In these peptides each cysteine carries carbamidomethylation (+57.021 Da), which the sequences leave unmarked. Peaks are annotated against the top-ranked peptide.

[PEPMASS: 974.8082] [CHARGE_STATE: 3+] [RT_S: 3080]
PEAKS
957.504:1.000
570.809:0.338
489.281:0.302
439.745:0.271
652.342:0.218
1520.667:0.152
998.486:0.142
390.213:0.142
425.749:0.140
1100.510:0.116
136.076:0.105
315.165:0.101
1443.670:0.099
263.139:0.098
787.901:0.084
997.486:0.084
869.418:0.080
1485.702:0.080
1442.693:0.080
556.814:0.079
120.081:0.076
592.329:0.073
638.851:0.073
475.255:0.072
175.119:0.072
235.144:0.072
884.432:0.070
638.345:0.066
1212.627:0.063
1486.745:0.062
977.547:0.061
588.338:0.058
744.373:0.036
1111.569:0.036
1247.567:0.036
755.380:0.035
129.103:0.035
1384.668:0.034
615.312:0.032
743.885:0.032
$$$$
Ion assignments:
120.08 → imm. F
129.10 → y(1)-H2O
136.08 → imm. Y
235.14 → internal-VY-CO
263.14 → internal-VY
390.21 → b(7)²⁺
439.75 → b(8)²⁺
489.28 → b(9)²⁺
570.81 → b(10)²⁺
592.33 → y(6)
652.34 → b(11)²⁺
755.38 → y(7)
787.90 → b(14)²⁺
884.43 → y(8)
977.55 → b(9)
1100.51 → y(10)
1247.57 → y(11)
1520.67 → y(14)
Candidates, best first:
1) RVTDHLGVVYYVGDTFSEEYTGSSLK - strong, 90%
Modified residues: none
Molecular formula: C131H196N32O44
Calculated mass: 2921.4083 Da
Intensity explained: 48%
Cleavages seen: 12 of 25
Taxon: Homo sapiens
Precursor neutral mass: 2921.403 Da

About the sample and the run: The sample was obtained from Homo sapiens. Enzyme used for proteolysis: trypsin. Peptides were fragmented with HCD.